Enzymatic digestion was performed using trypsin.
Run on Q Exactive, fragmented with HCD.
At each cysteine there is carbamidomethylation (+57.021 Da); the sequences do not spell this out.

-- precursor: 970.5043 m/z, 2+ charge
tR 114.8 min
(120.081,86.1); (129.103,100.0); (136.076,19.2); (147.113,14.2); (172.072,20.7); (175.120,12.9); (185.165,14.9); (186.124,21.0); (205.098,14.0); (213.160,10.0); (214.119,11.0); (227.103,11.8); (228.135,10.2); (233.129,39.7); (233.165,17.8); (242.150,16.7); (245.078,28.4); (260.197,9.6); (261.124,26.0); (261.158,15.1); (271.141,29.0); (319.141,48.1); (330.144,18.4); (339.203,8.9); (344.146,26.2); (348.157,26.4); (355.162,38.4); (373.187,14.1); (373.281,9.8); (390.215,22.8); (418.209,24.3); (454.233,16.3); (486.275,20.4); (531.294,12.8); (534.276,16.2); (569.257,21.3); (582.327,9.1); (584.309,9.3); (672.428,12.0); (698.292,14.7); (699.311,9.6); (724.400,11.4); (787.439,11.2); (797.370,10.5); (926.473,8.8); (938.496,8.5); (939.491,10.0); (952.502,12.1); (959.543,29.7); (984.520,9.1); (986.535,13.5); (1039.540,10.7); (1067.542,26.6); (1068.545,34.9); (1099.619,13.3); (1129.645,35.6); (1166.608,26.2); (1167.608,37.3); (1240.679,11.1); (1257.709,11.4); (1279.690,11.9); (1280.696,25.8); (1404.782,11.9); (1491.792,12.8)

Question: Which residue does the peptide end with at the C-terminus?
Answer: K = lysine.

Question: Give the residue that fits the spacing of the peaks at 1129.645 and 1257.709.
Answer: The gap comes to 128.064. The residue that fits is glutamine (Q), residue mass 128.059.

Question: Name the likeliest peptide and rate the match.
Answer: TSPYSFQGLGTEGLELLK (prob. 99%)

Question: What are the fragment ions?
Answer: imm. F = 120.081, y1-H2O = 129.103, imm. Y = 136.076, y1 = 147.113, internal-GLG = 228.135, y2 = 260.197, internal-SPY-H2O = 330.144, internal-SPY = 348.157, y3 = 373.281, y6 = 672.428, y9 = 959.543, y11 = 1129.645, y12-NH3 = 1240.679, y12 = 1257.709, y13 = 1404.782, y14 = 1491.792